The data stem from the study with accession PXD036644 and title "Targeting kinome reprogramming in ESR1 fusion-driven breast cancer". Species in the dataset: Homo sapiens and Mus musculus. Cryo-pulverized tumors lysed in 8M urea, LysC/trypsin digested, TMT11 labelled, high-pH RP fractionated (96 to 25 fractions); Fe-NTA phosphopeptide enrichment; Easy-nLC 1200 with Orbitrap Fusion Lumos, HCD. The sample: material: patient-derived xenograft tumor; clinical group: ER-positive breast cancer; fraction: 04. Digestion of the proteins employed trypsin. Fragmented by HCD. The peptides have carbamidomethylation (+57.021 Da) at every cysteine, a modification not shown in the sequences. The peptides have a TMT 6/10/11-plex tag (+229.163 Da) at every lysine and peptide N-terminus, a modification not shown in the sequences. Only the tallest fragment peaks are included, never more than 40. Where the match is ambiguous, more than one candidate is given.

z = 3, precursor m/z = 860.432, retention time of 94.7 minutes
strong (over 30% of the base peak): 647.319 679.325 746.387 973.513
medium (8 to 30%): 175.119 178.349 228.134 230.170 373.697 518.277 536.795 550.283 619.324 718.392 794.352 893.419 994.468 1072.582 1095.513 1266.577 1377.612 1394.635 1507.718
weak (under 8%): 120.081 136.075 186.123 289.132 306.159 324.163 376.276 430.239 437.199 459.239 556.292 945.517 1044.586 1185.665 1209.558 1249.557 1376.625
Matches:
  SSNEVLNVIQGNTTVDELMMR | probable, 90%
Monoisotopic mass: 2578.2934 Da | Stretches of unproven order: S1-N3, L6-N7
Marked peaks: {"647.319": "b4", "746.387": "b5", "973.513": "b7", "679.325": "y5", "1266.577": "y11", "1072.582": "b8", "230.170": "tag ion", "175.119": "y1", "1394.635": "y12", "619.324": "a4", "550.283": "y4", "1377.612": "y12-NH3", "228.134": "int LN", "794.352": "y6", "994.468": "y8", "518.277": "b3", "718.392": "a5", "893.419": "y7", "1507.718": "y13", "1095.513": "y9", "437.199": "y3", "945.517": "a7", "1209.558": "y10", "289.132": "y2-NH3", "1249.557": "y11-NH3", "1376.625": "y12-H2O", "306.159": "y2", "1044.586": "a8", "1185.665": "b9"}